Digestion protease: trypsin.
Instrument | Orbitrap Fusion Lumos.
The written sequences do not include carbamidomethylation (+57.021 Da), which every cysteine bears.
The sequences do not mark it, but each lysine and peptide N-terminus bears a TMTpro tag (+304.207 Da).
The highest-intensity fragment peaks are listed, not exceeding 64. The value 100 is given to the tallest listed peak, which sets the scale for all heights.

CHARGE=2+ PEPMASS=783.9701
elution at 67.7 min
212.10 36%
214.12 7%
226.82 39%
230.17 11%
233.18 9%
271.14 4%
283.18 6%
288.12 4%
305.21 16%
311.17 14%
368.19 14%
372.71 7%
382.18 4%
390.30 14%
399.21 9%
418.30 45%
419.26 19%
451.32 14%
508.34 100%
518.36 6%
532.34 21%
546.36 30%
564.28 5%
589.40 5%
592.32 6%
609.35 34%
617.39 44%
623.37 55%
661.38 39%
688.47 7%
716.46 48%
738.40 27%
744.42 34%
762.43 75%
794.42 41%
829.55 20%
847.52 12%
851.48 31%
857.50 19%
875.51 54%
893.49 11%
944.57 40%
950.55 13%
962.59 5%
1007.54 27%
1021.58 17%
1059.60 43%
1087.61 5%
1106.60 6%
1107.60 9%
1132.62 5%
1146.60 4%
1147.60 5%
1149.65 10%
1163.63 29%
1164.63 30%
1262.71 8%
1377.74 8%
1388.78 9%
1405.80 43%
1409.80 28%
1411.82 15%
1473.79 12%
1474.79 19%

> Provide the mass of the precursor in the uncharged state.
1565.926 Da, obtained as 2 × (m/z − 1.00728).

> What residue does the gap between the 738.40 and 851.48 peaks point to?
The match is leucine or isoleucine (L/I): gap 113.08, residue mass 113.08.

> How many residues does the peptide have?
Number of residues: 9.

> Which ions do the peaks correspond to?
451.32 is y1, 508.34 is y2, 623.37 is y3, 738.40 is y4, 851.48 is y5, 950.55 is y6, 1021.58 is y7, 1149.65 is y8, 418.30 is b1, 546.36 is b2, 617.39 is b3, 716.46 is b4, 829.55 is b5, 944.57 is b6, 1059.60 is b7, 1132.62 is y8-NH3, 390.30 is a1, 518.36 is a2, 589.40 is a3, 688.47 is a4, 305.21 is intact tag

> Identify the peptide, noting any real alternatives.
LQAVLDN(+0.98)GK (firm)